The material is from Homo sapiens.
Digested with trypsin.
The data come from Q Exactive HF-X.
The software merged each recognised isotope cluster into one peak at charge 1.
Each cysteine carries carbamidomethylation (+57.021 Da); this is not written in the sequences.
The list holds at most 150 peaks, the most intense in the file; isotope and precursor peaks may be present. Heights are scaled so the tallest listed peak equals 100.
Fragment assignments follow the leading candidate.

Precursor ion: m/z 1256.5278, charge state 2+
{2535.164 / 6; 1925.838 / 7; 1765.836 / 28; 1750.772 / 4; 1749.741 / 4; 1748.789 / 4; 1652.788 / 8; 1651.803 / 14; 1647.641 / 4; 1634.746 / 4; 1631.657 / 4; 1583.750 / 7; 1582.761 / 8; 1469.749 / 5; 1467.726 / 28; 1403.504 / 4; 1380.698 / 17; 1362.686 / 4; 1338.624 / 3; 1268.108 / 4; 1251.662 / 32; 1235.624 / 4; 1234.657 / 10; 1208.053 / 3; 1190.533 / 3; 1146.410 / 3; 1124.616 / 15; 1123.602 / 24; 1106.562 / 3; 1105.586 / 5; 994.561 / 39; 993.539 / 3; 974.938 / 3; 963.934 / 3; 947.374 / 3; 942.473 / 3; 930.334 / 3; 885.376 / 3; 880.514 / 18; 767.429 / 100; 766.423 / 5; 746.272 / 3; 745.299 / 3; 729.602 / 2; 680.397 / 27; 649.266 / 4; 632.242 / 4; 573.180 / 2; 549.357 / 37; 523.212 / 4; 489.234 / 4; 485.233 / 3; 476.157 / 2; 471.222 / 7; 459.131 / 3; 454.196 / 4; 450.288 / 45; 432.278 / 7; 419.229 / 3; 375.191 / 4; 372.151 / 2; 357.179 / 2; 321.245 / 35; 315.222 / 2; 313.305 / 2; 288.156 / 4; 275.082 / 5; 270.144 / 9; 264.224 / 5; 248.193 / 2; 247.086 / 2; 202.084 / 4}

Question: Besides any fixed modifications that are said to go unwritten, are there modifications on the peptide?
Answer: Yes. What should be reported: phosphorylation on S8 and a SILAC label on K22.

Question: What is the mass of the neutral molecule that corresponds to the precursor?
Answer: 2511.041 Da, where the mass equals 2 times (m/z − 1.00728).

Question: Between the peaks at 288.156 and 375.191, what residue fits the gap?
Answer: The residue matching the gap of 87.035 is serine (S), residue mass 87.032.

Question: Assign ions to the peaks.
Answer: 202.08 [int SN], 247.09 [int NC-CO], 264.22 [y2], 270.14 [b3-H2O], 275.08 [int NC], 288.16 [b3], 321.25 [y3], 357.18 [b4-H2O], 372.15 [int QEN], 375.19 [b4], 432.28 [y4-H2O], 450.29 [y4], 471.22 [b5-H2O], 476.16 [int SNCN], 489.23 [b5], 549.36 [y5], 632.24 [b6-NH3], 649.27 [b6], 680.40 [y6], 745.30 [b7-H2O], 767.43 [y7], 880.51 [y8], 994.56 [y9], 1105.59 [y10-H2O], 1123.60 [y10], 1251.66 [y11], 1362.69 [y12-H2O], 1380.70 [y12], 1467.73 [y13], 1582.76 [y14], 1765.84 [y16-H3PO4]

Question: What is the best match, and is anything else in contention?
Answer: SSLSNCNS(ph)DSEQENISMVEGLK(+4) [secure, 99%]

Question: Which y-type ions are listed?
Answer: y2, y3, y4, y5, y6, y7, y8, y9, y10, y11, y12, y13 and y14.

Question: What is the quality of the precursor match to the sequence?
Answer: Against the calculated m/z of 1256.5295, the error is -1.3 ppm.